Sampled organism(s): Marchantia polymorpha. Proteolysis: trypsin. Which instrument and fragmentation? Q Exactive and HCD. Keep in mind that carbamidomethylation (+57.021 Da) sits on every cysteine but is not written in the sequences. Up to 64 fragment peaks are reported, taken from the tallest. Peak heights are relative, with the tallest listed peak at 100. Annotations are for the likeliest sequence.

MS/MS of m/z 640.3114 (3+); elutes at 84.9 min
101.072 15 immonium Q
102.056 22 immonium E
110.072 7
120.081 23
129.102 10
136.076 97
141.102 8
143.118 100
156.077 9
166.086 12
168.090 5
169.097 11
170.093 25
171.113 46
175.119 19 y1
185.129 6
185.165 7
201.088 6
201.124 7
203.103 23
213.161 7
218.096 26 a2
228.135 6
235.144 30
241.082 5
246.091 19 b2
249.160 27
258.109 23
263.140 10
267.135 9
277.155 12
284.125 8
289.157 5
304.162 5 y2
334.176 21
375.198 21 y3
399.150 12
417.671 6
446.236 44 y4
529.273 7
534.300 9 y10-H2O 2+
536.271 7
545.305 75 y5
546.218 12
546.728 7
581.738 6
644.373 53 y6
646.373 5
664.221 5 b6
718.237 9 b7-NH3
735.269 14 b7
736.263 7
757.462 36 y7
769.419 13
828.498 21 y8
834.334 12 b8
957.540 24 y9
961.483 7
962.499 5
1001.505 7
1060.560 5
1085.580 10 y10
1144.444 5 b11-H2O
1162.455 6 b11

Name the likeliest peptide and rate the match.
#1 NMTDSDAVQEALVVAAER [99%]

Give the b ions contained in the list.
b2, b6, b7, b8 and b11.

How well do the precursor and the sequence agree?
Theory gives m/z 640.3107; the error is then +1.1 ppm.

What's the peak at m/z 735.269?
The peak at m/z 735.269 is the ion b7, which here means the first 7 residues (NMTDSDA), charge 1+.